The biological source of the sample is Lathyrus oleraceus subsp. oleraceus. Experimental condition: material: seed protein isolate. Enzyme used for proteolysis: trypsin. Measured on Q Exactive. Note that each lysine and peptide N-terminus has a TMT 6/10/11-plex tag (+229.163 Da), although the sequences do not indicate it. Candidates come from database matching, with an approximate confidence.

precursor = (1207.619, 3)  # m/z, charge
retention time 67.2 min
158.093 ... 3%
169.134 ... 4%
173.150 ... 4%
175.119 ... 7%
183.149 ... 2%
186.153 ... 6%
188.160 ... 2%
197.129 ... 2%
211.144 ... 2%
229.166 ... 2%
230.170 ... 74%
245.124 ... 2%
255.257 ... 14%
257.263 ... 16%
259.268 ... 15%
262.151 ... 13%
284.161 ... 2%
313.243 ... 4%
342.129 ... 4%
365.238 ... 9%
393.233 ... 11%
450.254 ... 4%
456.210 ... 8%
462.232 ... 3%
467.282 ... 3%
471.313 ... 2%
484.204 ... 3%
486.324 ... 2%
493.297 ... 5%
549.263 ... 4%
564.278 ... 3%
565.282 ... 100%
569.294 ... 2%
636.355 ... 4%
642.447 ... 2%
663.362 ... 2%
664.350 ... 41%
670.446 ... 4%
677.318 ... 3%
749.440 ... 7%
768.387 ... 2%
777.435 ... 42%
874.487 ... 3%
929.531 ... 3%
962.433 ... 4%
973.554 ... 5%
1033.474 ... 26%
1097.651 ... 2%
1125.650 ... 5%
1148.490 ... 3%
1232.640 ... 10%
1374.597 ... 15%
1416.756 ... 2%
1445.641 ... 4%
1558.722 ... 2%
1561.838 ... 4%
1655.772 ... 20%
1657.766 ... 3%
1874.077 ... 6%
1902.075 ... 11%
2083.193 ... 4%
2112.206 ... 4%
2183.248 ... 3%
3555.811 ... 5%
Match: YGDVLPVSGDLAQKPIAPEDAAM(+15.99)MQSAESR
Certainty: possible, 55%
Could also be: YGDVLPVSGDLAQKPIAPEDAAMM(+15.99)QSAESR (possible, 40%)
The peaks do not settle the modification site.
From protein: SMP domain-containing protein (KIW84_065611, A0A9D4WDI4)
Protein's organism: Pisum sativum
Neutral mass: 3619.835 Da
Ion assignments for the leading candidate: 175.119 (y1) | 262.151 (y2) | 462.232 (y4) | 549.263 (y5) | 677.318 (y6) | 393.233 (b1) | 450.254 (b2) | 565.282 (b3) | 664.350 (b4) | 777.435 (b5) | 874.487 (b6) | 973.554 (b7) | 1232.640 (b10) | 1416.756 (b12) | 1902.075 (b14) | 2112.206 (b16) | 2183.248 (b17) | 158.093 (y1-NH3) | 245.124 (y2-NH3) | 962.433 (y9-CH4SO) | 1033.474 (y10-CH4SO) | 1374.597 (y13-CH4SO) | 1445.641 (y14-CH4SO) | 1558.722 (y15-CH4SO) | 1655.772 (y16-CH4SO) | 365.238 (a1) | 636.355 (a4) | 749.440 (a5) | 1874.077 (a14) | 169.134 (PV-CO internal) | 183.149 (LP-CO internal) | 197.129 (PV internal) | 211.144 (LP internal) | 284.161 (PVS internal) | 342.129 (PED internal) | 456.210 (PVSGD internal) | 484.204 (PEDAA internal) | 486.324 (QK internal) | 569.294 (PVSGDL internal) | 670.446 (LAQK internal) | 230.170 (tag ion)